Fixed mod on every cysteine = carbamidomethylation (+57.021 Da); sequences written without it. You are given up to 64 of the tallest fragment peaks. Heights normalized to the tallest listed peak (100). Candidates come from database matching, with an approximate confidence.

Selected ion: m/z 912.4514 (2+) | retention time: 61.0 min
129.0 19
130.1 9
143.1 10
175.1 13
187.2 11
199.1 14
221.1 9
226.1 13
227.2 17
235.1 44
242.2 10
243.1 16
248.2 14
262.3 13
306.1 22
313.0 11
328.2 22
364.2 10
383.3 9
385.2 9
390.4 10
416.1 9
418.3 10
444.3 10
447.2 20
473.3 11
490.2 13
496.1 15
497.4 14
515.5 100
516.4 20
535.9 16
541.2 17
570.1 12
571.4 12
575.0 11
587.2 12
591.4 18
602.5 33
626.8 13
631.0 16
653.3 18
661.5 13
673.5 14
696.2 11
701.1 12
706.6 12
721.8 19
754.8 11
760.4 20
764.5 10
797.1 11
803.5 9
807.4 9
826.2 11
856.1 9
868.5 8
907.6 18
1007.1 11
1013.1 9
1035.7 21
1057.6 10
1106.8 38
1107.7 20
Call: M(ox)SAGANGIAQFSASPGITK [confident, 99%]
Modified residues: oxidation on M1
Calculated monoisotopic mass: 1822.8883 Da
Precursor mass error: -0.1 ppm
Cleavages seen: 12 of 18
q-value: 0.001
Protein match: WSC domain-containing protein (FOXG_04802, A0A0J9UQJ8)
Taxon: Fusarium oxysporum
Peak identities: {"y5": 515.5, "b2": 235.1, "y11": 1106.8, "y6": 602.5, "b3": 306.1, "y10": 1035.7, "y5 M+1": 516.4, "y11 M+1": 1107.7, "y8": 760.4, "y9": 907.6, "y7": 673.5, "y2": 248.2, "y14++": 696.2, "y4": 418.3}

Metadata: This sample is of Fusarium oxysporum f. sp. lycopersici 4287 origin. Conditions of this sample: strain: 4287; extract: secreted proteins, 3 kDa cutoff concentrate, in-gel trypsin digest. The digestion used trypsin. Instrument of acquisition: LTQ Orbitrap Elite. Fragment m/z values are accurate only to about 0.5.